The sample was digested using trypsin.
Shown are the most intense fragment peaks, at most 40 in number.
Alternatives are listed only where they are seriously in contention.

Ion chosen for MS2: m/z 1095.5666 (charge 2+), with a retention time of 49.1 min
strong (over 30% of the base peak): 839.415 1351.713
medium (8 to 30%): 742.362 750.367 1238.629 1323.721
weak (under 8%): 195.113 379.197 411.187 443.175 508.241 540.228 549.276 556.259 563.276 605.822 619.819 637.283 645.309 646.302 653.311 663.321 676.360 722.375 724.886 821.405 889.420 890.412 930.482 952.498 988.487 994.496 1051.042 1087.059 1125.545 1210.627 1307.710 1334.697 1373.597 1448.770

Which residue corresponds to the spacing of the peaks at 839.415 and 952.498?
Gap 113.083: leucine or isoleucine (L/I), residue mass 113.084.

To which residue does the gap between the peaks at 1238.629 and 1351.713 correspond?
The residue mass of leucine or isoleucine (L/I) is 113.084, which matches the gap of 113.084.

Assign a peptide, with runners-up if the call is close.
* SGNTFRPEVHLLPPPSEELA - high

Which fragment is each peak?
195.113 = int PP, 379.197 = int PPPS, 411.187 = int PPSE, 443.175 = int PSEE, 508.241 = int PPPSE, 540.228 = int PPSEE, 556.259 = int PSEEL, 563.276 = b(10)²⁺, 619.819 = b(11)²⁺, 637.283 = int PPPSEE, 645.309 = y(6), 653.311 = int PPSEEL, 663.321 = b(6), 676.360 = b(12)²⁺, 724.886 = b(13)²⁺, 742.362 = y(7), 821.405 = y(8)-H2O, 839.415 = y(8), 889.420 = b(8), 952.498 = y(9), 988.487 = b(9), 994.496 = b(18)²⁺, 1051.042 = b(19)²⁺, 1087.059 = precursor-NH3²⁺, 1125.545 = b(10), 1210.627 = a(11), 1238.629 = b(11), 1323.721 = a(12), 1334.697 = b(12)-NH3, 1351.713 = b(12), 1448.770 = b(13)

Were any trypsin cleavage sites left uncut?
No.

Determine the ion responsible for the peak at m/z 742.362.
m/z 742.362 = y(7); the last 7 residues (PPSEELA), charge 1+.

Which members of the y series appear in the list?
y6, y7, y8 and y9.

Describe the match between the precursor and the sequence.
The m/z calculates to 1095.5631, so the error is +3.2 ppm.